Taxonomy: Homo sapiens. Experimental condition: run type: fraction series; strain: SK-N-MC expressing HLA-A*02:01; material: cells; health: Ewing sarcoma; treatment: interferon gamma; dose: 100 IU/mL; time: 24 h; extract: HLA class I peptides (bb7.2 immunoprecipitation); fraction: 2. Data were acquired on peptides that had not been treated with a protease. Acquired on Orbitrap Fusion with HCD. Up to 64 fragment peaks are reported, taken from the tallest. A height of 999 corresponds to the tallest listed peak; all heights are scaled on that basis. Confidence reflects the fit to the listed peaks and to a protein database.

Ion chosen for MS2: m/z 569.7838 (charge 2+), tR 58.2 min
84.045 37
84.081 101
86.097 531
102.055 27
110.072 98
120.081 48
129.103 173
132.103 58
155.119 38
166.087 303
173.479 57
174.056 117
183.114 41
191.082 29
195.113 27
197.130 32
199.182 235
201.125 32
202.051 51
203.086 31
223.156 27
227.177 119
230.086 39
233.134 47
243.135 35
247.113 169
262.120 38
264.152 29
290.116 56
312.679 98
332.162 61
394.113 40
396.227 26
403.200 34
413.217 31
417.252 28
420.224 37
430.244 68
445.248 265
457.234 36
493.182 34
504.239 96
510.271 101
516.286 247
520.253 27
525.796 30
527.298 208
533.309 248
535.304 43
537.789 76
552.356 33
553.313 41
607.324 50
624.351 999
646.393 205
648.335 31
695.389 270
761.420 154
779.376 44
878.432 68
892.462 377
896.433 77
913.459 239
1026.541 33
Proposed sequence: VM[+15.9949]MDIGSTRL 99%
Elemental formula: C46H83N13O16S2
Calculated mass: 1137.5522 Da
Precursor error: +0.7 ppm
Intensity explained: 33%
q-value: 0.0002
Source protein: CREB-regulated transcription coactivator 2 (CRTC2, Q53ET0)
Protein positions: 43-52
Precursor neutral mass: 1137.553 Da
Interpreted peaks: imm L/I (86.097), y8 (892.462), y5 (533.309), y5-17 (516.286), y6 (646.393), b2 (247.113), y7 (761.420), b9(2+) (504.239), precursor-64(2+) (537.789), y1 (132.103), b2-64 (183.114), int(M[+15.9949]MD) (394.113), b4 (493.182), y9(2+) (520.253)